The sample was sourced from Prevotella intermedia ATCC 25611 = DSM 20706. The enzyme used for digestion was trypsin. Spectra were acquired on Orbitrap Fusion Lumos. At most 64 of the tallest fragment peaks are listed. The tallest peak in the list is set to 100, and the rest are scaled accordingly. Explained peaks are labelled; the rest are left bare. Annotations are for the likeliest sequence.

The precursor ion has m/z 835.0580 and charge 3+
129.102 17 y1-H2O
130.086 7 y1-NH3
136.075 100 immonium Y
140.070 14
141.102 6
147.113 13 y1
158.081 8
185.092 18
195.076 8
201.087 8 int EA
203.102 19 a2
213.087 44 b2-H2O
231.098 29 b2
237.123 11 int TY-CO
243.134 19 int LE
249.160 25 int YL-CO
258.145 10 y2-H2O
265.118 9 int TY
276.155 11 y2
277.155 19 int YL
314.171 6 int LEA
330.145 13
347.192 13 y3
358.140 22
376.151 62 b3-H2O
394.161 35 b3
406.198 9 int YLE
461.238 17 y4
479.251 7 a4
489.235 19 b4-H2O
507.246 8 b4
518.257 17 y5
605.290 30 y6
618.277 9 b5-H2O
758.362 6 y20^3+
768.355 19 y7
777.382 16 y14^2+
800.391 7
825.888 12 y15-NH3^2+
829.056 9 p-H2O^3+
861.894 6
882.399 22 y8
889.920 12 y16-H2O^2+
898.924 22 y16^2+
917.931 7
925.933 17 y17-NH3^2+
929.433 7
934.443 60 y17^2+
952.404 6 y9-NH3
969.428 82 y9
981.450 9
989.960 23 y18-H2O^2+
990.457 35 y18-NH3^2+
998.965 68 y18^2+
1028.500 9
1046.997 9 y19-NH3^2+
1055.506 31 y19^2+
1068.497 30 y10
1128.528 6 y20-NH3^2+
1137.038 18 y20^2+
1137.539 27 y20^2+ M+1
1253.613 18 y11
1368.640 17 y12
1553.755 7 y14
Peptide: ETYLEAENGKDK[+57.0215]VSNYSGNAEK - 0.90
Mods: carbamidomethylation on K12; Chemical formula: C105H163N29O42; Calculated mass: 2502.1510 Da; Precursor error: +0.5 ppm; Intensity explained: 90%; Bond coverage: 18 of 21; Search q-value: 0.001